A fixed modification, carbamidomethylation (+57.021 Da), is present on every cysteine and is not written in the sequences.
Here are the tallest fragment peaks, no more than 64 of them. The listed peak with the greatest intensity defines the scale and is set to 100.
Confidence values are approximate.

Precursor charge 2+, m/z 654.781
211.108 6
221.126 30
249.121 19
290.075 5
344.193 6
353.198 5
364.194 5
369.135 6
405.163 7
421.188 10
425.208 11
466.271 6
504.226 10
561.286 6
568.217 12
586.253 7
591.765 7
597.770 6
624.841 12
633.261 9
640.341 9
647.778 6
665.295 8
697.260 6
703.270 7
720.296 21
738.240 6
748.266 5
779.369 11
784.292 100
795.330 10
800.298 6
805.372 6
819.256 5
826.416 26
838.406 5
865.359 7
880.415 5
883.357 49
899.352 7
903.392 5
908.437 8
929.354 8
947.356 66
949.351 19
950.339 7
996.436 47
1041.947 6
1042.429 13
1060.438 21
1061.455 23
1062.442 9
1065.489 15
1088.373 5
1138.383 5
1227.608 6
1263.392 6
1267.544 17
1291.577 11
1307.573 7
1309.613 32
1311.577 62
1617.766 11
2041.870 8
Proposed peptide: TFLYSEM[Oxidation]CNK
Probability: 0.99
PTMs: oxidation on M7 | Matched intensity: 45% | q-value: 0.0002 | From protein: A-kinase anchor protein 4 (Akap4, Q60662) | Location: 298-307 | Observed mass: 1307.547 Da
Annotation: {"y6": 784.292, "y7": 947.356, "y7-CH4SO": 883.357, "y8-CH4SO": 996.436, "a2": 221.126, "y6-CH4SO": 720.296, "y8": 1060.438, "b2": 249.121, "y8-H2O": 1042.429, "y4": 568.217, "y3": 421.188, "y5-CH4SO": 633.261, "y5": 697.260, "b3-H2O": 344.193}

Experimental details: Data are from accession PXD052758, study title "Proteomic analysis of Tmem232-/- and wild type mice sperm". This sample is of Mus musculus origin. Experimental condition: material: sperm from caudal epididymis; time: 8 weeks old; multiplexed genotypes: Tmem232 knockout and wild type. The peptides come from proteins digested with trypsin. Mass spectrometer used: timsTOF Pro. These are deconvoluted peaks, so an ion of higher charge, the precursor included, can appear at its 1+ m/z.